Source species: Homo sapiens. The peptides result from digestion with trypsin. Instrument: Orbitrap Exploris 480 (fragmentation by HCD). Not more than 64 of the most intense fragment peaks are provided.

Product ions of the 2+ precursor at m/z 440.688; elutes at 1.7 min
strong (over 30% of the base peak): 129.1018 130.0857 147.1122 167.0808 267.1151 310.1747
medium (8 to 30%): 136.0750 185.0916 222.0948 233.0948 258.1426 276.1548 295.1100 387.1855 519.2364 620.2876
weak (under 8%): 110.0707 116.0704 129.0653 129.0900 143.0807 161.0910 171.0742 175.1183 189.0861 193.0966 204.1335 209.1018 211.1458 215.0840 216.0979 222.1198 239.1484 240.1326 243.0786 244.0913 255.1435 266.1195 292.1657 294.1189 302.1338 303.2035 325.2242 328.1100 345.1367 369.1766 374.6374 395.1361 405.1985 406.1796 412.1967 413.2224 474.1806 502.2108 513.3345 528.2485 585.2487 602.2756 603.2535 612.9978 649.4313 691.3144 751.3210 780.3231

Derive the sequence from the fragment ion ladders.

From precursor m/z 440.688 and charge 2+, the neutral mass comes to 879.361 Da.

With water plus a proton (19.018) as the starting point, the y ladder from the C-terminus reads:
y1 147.1122: +128.0944 = K
y2 276.1548: +129.0426 = E
y3 405.1985: +129.0437 = E
y4 519.2364: +114.0379 = N
y5 620.2876: +101.0512 = T
y6 751.3210: +131.0334 = M
Last y ion to MH+: 129.05 = E

Answer: the peptide is EMTNEEK, with calculated mass 879.364 Da.

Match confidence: secure
Peak identities: 129.1018: y1-H2O, 130.0857: y1-NH3, 147.1122: y1, 233.0948: a2, 243.0786: b2-H2O, 258.1426: y2-H2O, 276.1548: y2, 302.1338: y5-NH3^2, 345.1367: int(TNE), 387.1855: y3-H2O, 405.1985: y3, 474.1806: int(TNEE), 502.2108: y4-NH3, 519.2364: y4, 602.2756: y5-H2O, 603.2535: y5-NH3, 620.2876: y5, 751.3210: y6